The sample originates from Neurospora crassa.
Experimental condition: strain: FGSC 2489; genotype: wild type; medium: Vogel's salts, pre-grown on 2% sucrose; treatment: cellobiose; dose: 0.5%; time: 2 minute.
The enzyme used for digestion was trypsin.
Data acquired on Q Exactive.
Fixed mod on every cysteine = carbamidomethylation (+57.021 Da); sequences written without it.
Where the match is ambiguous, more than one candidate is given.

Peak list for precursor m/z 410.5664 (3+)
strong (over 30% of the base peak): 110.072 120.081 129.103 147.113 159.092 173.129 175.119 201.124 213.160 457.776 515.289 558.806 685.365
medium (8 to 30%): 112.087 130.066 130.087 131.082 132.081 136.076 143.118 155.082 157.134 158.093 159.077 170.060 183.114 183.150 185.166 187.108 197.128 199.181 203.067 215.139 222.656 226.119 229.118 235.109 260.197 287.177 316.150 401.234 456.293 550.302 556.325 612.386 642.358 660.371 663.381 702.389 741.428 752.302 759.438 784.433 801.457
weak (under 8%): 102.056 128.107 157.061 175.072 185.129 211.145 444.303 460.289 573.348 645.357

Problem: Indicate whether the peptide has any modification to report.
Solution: None.

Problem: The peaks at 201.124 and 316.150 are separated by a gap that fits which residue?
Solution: The separation is 115.026, consistent with aspartate (D) at residue mass 115.027.

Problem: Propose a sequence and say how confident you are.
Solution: ISDIVEELRR
How sure: 99%

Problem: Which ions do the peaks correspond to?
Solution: E immonium = 102.056 | R-NH3 immonium = 112.087 | y1-NH3 = 158.093 | a2 = 173.129 | internal-SD-CO = 175.072 | y1 = 175.119 | b2-H2O = 183.114 | internal-IV-CO = 185.166 | b2 = 201.124 | internal-SD = 203.067 | internal-IV = 213.160 | y3^2 = 222.656 | internal-DI = 229.118 | y4^2 = 287.177 | b3 = 316.150 | y6^2 = 401.234 | y3 = 444.303 | y7^2 = 457.776 | y8^2 = 515.289 | y4-NH3 = 556.325 | y9^2 = 558.806 | y4 = 573.348 | y5-NH3 = 685.365 | y5 = 702.389 | y6-NH3 = 784.433 | y6 = 801.457

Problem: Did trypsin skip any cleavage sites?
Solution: The chain stayed uncut after R9, which makes 1.

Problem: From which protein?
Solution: Protein kinase C-like (NCU06544, P87253), residues 333 to 342.

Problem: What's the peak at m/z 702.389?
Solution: m/z 702.389 is due to y5, that is, the last 5 residues (EELRR), charge 1+.

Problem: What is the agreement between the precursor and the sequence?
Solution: m/z calculated: 410.5665. Resulting error: -0.1 ppm.